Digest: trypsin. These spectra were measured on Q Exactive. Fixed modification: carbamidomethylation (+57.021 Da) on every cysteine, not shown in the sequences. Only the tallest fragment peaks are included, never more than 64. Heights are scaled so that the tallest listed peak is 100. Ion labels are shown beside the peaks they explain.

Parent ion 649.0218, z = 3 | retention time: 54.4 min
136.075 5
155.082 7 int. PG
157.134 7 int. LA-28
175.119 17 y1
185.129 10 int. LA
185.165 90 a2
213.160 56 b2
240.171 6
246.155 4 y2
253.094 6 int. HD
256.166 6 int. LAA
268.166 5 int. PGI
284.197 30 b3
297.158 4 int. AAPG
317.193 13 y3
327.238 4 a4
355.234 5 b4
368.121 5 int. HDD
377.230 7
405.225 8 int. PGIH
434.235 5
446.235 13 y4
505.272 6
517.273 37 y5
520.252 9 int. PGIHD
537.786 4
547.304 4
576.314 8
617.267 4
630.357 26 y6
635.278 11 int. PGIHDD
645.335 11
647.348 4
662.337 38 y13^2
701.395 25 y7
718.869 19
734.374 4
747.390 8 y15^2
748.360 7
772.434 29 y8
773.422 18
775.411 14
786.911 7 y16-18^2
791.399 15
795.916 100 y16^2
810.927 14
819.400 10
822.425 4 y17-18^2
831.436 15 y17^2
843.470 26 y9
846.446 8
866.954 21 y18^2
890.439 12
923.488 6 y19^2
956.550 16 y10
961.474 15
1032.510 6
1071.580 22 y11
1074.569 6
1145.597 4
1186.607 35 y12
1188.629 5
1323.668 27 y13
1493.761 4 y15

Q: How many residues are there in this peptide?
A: 20 residues long.

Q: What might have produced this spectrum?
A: {"VLAAPGIHDDLAAALAEAAR": "firm"}

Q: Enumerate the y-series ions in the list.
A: y1, y2, y3, y4, y5, y6, y7, y8, y9, y10, y11, y12, y13, y15, y16, y17, y18 and y19.